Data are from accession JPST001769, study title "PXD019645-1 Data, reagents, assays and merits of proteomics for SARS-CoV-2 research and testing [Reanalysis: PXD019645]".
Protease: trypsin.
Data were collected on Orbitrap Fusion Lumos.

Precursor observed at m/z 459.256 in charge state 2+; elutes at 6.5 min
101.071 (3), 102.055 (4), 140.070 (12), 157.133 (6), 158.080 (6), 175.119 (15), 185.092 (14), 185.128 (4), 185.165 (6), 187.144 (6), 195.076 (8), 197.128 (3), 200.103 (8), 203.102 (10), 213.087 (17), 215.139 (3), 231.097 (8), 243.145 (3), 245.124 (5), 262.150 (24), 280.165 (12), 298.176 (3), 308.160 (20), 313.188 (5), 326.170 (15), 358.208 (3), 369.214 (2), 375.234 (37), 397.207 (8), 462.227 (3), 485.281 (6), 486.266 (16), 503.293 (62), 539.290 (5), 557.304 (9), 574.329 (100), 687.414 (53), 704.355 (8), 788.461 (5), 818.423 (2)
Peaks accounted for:
| m/z | ion |
|---|---|
| 175.12 | y1 +R |
| 262.15 | y2 +S |
| 375.23 | y3 +L |
| 503.29 | y4 +Q |
| 574.33 | y5 +A |
| 687.41 | y6 +L |
| 788.46 | y7 +T |
| 231.10 | b2 +ET |
| 245.12 | y2-NH3 |
| 358.21 | y3-NH3 |
| 485.28 | y4-H2O |
| 486.27 | y4-NH3 |
| 243.15 | y4-H2O++ |
| 557.30 | y5-NH3 |
| 213.09 | b2-H2O |
| 326.17 | b3-H2O |
| 397.21 | b4-H2O |
| 102.06 | a1 |
| 203.10 | a2 |
| 157.13 | int LA-CO |
| 185.13 | int LA |
| 187.14 | int TL-CO |
| 197.13 | int TL-H2O |
| 200.10 | int AQ |
| 215.14 | int TL |
| 313.19 | int LAQ |
| 101.07 | immonium Q |
Sequence: ETLAQLSR (secure, 99%)
Elemental formula: C38H68N12O14
Monoisotopic mass: 916.4978 Da
Matched intensity: 81%
Bonds covered: 7 of 7
Stretches of unproven order: none